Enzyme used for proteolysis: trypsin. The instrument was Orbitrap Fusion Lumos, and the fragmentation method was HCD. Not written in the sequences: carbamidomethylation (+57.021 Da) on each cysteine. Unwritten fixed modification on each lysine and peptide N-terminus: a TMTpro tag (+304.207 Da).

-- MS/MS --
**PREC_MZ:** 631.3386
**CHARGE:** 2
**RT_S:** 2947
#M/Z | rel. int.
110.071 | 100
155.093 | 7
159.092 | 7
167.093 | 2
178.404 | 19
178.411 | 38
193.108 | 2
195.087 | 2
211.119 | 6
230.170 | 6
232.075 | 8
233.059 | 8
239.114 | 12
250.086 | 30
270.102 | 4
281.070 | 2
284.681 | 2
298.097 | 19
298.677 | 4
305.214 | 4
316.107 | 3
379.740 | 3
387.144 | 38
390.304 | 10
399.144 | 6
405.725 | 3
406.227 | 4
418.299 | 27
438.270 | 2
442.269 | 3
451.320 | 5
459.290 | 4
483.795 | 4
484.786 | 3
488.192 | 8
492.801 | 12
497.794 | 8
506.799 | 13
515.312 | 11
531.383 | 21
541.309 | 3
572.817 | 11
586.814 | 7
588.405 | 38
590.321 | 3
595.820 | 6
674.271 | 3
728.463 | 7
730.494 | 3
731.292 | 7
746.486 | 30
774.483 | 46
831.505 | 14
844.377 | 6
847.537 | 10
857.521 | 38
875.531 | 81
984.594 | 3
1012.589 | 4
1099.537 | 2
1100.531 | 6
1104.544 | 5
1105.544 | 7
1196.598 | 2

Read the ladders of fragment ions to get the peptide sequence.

Taking the precursor at m/z 631.3386 with its charge of 2+, we get a neutral mass of 1260.663 Da.

From the C-terminus, the y series, with water plus one proton (19.018) as its origin:
y2 250.086: +231.068 = a gap that could be A + C(+57.02)
y3 387.144: +137.058 = H
y4 488.192: +101.048 = T
y5 674.271: +186.079 = W
y6 731.292: +57.021 = G
y7 844.377: +113.085 = L/I
Final y -> MH+: 417.29 = L/I with the terminal +304.21

Reading the b ions from the N-terminus, with a proton (1.007) as the start:
b1 418.299: +417.292 = L/I with the terminal +304.21
b2 531.383: +113.084 = L/I
b3 588.405: +57.022 = G
b4 774.483: +186.078 = W
b5 875.531: +101.048 = T
b6 1012.589: +137.058 = H
Remaining mass between the last b ion and MH+ - H2O: 231.07 = a gap that could be A + C(+57.02)

Putting the steps together: LLGWTH(231.068 Da). This is not a full sequence. Any L could be I.

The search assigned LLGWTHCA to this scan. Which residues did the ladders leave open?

C(+57.02)A weighs 231.068, for the gap of 231.068.
Total: 1260.661 Da calculated, 1260.663 Da from the precursor.

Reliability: 0.99
Assigned peaks:
- y2, 250.086
- y3, 387.144
- y4, 488.192
- y5, 674.271
- y6, 731.292
- y7, 844.377
- b1, 418.299
- b2, 531.383
- b3, 588.405
- b4, 774.483
- b5, 875.531
- b6, 1012.589
- b6^2, 506.799
- b7^2, 586.814
- y2-18, 232.075
- b5-18, 857.521
- b6-18^2, 497.794
- a1, 390.304
- a4, 746.486
- a5, 847.537
- a6, 984.594
- internal-TH-28, 211.119
- internal-TH, 239.114
- internal-HC-28, 270.102
- internal-HC, 298.097
- internal-THC, 399.144
- imm(H), 110.071
- imm(W), 159.092
- intact tag, 305.214